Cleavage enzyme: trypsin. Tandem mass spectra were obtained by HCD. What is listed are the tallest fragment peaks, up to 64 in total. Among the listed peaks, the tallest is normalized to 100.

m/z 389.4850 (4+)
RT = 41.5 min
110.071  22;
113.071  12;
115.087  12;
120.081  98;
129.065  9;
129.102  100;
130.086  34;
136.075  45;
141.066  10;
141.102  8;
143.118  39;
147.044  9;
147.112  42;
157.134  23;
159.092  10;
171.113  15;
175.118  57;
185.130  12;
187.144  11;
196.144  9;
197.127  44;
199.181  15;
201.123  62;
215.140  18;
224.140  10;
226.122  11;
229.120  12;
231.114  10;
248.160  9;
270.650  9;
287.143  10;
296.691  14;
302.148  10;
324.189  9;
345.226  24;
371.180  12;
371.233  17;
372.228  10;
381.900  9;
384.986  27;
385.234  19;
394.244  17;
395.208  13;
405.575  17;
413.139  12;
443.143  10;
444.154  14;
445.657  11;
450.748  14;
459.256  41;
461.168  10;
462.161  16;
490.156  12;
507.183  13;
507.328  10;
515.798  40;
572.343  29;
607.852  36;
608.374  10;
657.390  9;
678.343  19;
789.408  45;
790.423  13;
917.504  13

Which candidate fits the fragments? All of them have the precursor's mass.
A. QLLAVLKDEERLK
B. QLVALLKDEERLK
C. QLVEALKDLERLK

B
The number of matched b and y ions is 7 for A, 11 for B and 4 for C.

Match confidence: high, 99%
Assigned peaks:
147.112: y1
789.408: y6
395.208: y6^2
917.504: y7
459.256: y7^2
515.798: y8^2
572.343: y9^2
381.900: y9^3
607.852: y10^2
405.575: y10^3
657.390: y11^2
129.102: y1-H2O
130.086: y1-NH3
450.748: y7-NH3^2
224.140: b2-H2O
324.189: b3-NH3
394.244: b4-H2O
507.328: b5-H2O
384.986: precursor-H2O^4
385.234: precursor-NH3^4